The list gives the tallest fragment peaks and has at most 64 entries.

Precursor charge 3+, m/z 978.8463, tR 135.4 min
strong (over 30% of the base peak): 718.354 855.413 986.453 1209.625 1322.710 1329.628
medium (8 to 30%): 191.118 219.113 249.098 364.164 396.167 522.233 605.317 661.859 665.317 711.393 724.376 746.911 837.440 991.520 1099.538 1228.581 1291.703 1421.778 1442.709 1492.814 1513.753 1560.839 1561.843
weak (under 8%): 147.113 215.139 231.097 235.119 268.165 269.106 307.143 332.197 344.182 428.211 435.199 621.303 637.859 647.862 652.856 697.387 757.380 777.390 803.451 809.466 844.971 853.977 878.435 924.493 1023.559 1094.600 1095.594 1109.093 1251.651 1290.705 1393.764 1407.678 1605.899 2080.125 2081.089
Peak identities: 147.113 is y1, 307.143 is y2, 364.164 is y3, 435.199 is y4, 522.233 is y5, 621.303 is y6, 718.354 is y7, 855.413 is y8, 428.211 is y8^2+, 986.453 is y9, 1099.538 is y10, 1228.581 is y11, 1329.628 is y12, 665.317 is y12^2+, 1442.709 is y13, 1513.753 is y14, 757.380 is y14^2+, 1251.651 is y24^2+, 219.113 is b2, 332.197 is b3, 724.376 is b7, 924.493 is b9, 1023.559 is b10, 1094.600 is b11, 1209.625 is b12, 605.317 is b12^2+, 1322.710 is b13, 661.859 is b13^2+, 1421.778 is b14, 711.393 is b14^2+, 1492.814 is b15, 746.911 is b15^2+, 1605.899 is b16, 803.451 is b16^2+, 853.977 is b17^2+, 2080.125 is b20, 1109.093 is b21^2+, 652.856 is b13-H2O^2+, 844.971 is b17-H2O^2+, 191.118 is a2, 215.139 is int. LT, 231.097 is int. TE, 235.119 is int. PH, 269.106 is int. MH, 344.182 is int. ITE, 1095.594 is b11 isotope
Best match: AFLTGPHISVADLVAITELMHPVSAGC[+57.0215]K
Match probability: 99%
Competing matches: none found
Elemental formula: C131H212N34O38S2; Theoretical neutral mass: 2933.5143 Da; Error: +0.9 ppm; Intensity explained: 82%; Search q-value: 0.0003; Measured neutral mass: 2933.517 Da

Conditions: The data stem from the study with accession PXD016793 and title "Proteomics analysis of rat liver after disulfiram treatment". Organism: Rattus norvegicus. Conditions of this sample: strain: Sprague-Dawley; material: liver; treatment: disulfiram; dose: 100 mg/kg body weight; medium: standard diet; time: 12 weeks. enzyme=trypsin. Instrument: Q Exactive; fragmentation: HCD.